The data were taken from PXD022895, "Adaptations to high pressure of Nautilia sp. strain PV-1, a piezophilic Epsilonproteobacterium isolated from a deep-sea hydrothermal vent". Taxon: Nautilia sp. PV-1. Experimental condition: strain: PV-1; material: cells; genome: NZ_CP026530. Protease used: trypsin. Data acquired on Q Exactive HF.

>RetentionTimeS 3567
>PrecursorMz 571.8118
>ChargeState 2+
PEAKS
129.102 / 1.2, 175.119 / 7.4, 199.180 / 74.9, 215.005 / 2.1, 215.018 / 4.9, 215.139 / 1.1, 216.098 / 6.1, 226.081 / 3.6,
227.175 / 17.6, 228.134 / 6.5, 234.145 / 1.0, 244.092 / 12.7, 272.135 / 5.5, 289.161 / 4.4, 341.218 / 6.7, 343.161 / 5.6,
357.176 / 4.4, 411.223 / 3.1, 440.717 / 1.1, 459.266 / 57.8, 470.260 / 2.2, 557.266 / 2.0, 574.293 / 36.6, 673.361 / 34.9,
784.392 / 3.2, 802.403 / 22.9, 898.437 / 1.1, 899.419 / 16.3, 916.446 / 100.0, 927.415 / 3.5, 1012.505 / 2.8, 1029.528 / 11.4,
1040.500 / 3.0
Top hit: IINEVDGINR - 0.99
Chemical formula: C48H83N15O17
Theoretical neutral mass: 1141.6091 Da
Precursor mass error: -0.1 ppm
Matched intensity: 96%
Backbone bonds with an ion: 8 of 9
Order not shown by the fragments: G7-I8
Explained peaks: y1 175.119; a2 199.180; internal-NE-CO 216.098; internal-NE-H2O 226.081; b2 227.175; internal-IN 228.134; internal-NE 244.092; y2-NH3 272.135; y2 289.161; b3 341.218; internal-NEV 343.161; internal-INE 357.176; y4 459.266; b4 470.260; y5-NH3 557.266; y5 574.293; y6 673.361; y7-H2O 784.392; y7 802.403; y8-H2O 898.437; y8-NH3 899.419; y8 916.446; y9-NH3 1012.505; y9 1029.528